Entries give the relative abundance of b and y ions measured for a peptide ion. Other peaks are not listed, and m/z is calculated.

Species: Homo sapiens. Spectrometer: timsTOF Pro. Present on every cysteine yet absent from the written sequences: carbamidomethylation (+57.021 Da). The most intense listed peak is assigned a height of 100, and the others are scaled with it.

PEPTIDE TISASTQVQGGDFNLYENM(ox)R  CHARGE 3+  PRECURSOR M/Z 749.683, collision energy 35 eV
215.14 59 b_2
302.17 98 b_3
322.15 34 y_2
364.66 82 y_5(2+)
421.20 51 y_6(2+)
436.20 59 y_3
460.24 31 b_5
561.29 27 b_6
565.24 100 y_4
666.29 42 y_11(2+)
689.35 92 b_7
728.30 78 y_5
730.32 54 y_12(2+)
788.41 35 b_8
841.39 23 y_6
955.43 41 y_7
1016.96 11 y_18(2+)
1102.50 11 y_8
1145.54 76 b_12
1217.53 20 y_9
1274.55 51 y_10
1331.57 10 y_11
1406.65 20 b_14

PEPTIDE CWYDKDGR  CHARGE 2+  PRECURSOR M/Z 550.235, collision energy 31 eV
232.14 100 y_2
347.12 20 b_2
347.17 50 y_3
475.26 16 y_4
510.18 16 b_3
590.29 23 y_5
753.30 17 b_5
753.35 30 y_6
868.33 10 b_6
939.43 11 y_7

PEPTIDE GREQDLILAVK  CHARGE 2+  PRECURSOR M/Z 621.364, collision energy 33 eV
246.18 5 y_2
317.22 26 y_3
343.17 19 b_3
430.30 21 y_4
471.23 41 b_4
543.39 20 y_5
586.26 74 b_5
656.47 15 y_6
699.34 69 b_6
771.50 23 y_7
812.43 100 b_7
925.51 16 b_8
996.55 30 b_9
1095.62 53 b_10

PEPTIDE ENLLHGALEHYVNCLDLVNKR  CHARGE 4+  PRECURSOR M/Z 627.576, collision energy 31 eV
244.09 9 b_2
303.21 34 y_2
315.21 89 y_5(2+)
357.18 37 b_3
372.72 34 y_6(2+)
417.26 100 y_3
470.26 18 b_4
509.28 27 y_8(2+)
516.33 52 y_4
557.79 24 b_10(2+)
566.30 35 y_9(2+)
607.32 9 b_5
615.83 33 y_10(2+)
629.41 34 y_5
639.32 11 b_11(2+)
664.34 27 b_6
688.85 26 b_12(2+)
697.37 26 y_11(2+)
735.38 25 b_7
744.44 61 y_6
745.87 39 b_13(2+)
765.90 28 y_12(2+)
825.89 29 b_14(2+)
830.42 9 y_13(2+)
848.46 15 b_8
857.52 22 y_7
922.48 18 y_15(2+)
939.94 43 b_16(2+)
950.99 15 y_16(2+)
977.51 13 b_9
1017.55 11 y_8
1019.52 15 y_17(2+)
1114.56 5 b_10
1131.59 4 y_9
1132.60 9 y_19(2+)

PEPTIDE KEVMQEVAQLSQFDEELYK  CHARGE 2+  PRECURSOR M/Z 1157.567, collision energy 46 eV
310.18 60 y_2
357.21 91 b_3
423.26 32 y_3
488.25 13 b_4
552.30 34 y_4
616.31 44 b_5
681.35 63 y_5
745.35 27 b_6
796.37 65 y_6
844.42 24 b_7
915.46 52 b_8
943.44 41 y_7
1043.52 65 b_9
1156.60 24 b_10
1158.53 100 y_9
1243.64 46 b_11
1271.62 42 y_10
1633.79 25 b_14

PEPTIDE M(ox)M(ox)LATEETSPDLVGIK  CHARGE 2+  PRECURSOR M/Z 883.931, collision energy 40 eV
295.08 84 b_2
317.22 100 y_3
408.16 100 b_3
416.29 57 y_4
479.20 76 b_4
529.37 63 y_5
709.29 89 b_6
741.45 75 y_7
828.48 29 y_8
838.33 53 b_7
939.38 28 b_8
1026.41 14 b_9
1058.57 91 y_10
1187.62 51 y_11
1288.66 43 y_12
1359.70 33 y_13
1472.78 43 y_14

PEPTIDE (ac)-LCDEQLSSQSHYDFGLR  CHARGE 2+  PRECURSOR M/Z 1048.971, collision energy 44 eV
316.13 51 b_2
345.22 34 y_3
431.16 18 b_3
492.29 87 y_4
560.20 45 b_4
607.32 63 y_5
688.26 100 b_5
770.38 37 y_6
801.34 48 b_6
888.38 43 b_7
907.44 18 y_7
994.47 68 y_8
1103.47 46 b_9
1122.53 44 y_9
1190.50 19 b_10
1209.56 8 y_10
1296.60 61 y_11
1327.56 25 b_11
1409.68 43 y_12
1490.62 35 b_12